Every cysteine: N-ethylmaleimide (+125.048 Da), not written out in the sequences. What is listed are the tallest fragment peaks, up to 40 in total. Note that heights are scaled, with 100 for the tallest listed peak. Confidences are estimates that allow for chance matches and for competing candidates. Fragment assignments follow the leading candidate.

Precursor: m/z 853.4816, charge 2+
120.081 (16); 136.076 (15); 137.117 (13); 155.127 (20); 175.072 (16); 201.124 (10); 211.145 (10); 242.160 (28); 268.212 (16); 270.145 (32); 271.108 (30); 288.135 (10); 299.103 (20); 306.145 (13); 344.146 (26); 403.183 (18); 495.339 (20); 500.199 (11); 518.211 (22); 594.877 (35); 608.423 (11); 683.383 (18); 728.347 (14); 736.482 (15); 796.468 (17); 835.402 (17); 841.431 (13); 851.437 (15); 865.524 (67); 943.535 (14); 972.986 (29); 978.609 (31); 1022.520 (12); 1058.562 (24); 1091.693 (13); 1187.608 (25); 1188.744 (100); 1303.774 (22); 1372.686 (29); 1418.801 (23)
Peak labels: 155.127 (y1 +K[+8.0142]); 268.212 (y2 +I); 495.339 (y4 +NI); 608.423 (y5 +I); 736.482 (y6 +Q); 865.524 (y7 +E); 978.609 (y8 +I); 1091.693 (y9 +L); 1188.744 (y10 +P); 594.877 (y10^2+); 1303.774 (y11 +D); 1418.801 (y12 +D); 175.072 (b2 +SS); 403.183 (b4 +LD); 518.211 (b5 +D); 728.347 (b7 +PL); 841.431 (b8 +I); 137.117 (y1-H2O); 270.145 (b3-H2O); 500.199 (b5-H2O); 201.124 (int. SL); 211.145 (int. PL); 344.146 (int. LDD)
Likeliest peptide: SSLDDPLIEQINIIK[+8.0142]
Conf.: very high, 99%
PTMs: a heavy SILAC label on K15
Formula: C69[13C]6H128N16[15N]2O26
Share of listed intensity explained: 63%
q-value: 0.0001
Protein: LD29542p (Rbsn-5, Q9VLS5)
Position in protein: 444-458

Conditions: The sample analysed here came from Drosophila melanogaster. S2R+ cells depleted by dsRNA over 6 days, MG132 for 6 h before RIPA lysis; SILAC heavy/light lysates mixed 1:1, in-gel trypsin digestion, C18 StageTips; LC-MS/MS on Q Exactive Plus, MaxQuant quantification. Digestion: trypsin. Mass spectrometer Q Exactive Plus, fragmentation HCD.